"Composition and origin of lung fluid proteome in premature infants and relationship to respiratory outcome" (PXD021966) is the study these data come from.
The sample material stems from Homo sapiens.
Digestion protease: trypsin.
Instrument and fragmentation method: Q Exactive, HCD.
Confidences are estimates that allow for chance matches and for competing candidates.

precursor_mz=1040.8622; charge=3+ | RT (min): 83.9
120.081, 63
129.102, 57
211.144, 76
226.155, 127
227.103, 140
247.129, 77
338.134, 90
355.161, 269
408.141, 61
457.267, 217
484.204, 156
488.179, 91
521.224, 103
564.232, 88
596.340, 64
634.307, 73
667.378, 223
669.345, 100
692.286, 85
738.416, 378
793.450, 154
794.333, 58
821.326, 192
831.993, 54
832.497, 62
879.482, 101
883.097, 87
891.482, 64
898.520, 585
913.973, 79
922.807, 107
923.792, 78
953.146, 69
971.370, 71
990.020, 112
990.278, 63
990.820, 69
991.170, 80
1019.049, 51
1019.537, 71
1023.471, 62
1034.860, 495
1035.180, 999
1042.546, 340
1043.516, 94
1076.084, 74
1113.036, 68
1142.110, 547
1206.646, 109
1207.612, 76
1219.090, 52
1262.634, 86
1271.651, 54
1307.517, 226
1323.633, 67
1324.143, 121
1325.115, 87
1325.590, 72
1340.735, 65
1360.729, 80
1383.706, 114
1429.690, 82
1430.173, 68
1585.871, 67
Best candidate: QPEPEQEPGMSDPLPKPLRDPLPDPLLD, 0.90
PTMs: none; Elemental formula: C138H218N34O46S; Monoisotopic mass: 3119.5485 Da; Precursor mass error: +5.2 ppm; Share of listed intensity explained: 59%; Source protein: Pulmonary surfactant-associated protein B (SFTPB, P07988); Location: 147-174; Species: Homo sapiens; Measured neutral mass: 3119.565 Da; Cleavage: one end was not made by the enzyme; Residues the ladder does not order: Q1-E3, P4-E7, P8-D12, P13-L14, P15-D20, P21-L22, P23-D24, P25-L26, L27-D28
Peak assignments: 211.144 -> internal PL, 226.155 -> internal PK, 227.103 -> internal PE, 247.129 -> y2, 338.134 -> b3-17, 355.161 -> b3, 457.267 -> y4, 484.204 -> internal EPEQ, 488.179 -> internal PGMSD, 564.232 -> b5-17, 669.345 -> y6, 692.286 -> b6-17, 793.450 -> y14^2, 821.326 -> b7-17, 879.482 -> y8, 898.520 -> y16^2, 922.807 -> y25^3, 1034.860 -> prec-18^3, 1035.180 -> prec-17^3, 1113.036 -> b20-17^2, 1142.110 -> y21^2, 1307.517 -> b12-18, 1324.143 -> b24-17^2, 1383.706 -> y25^2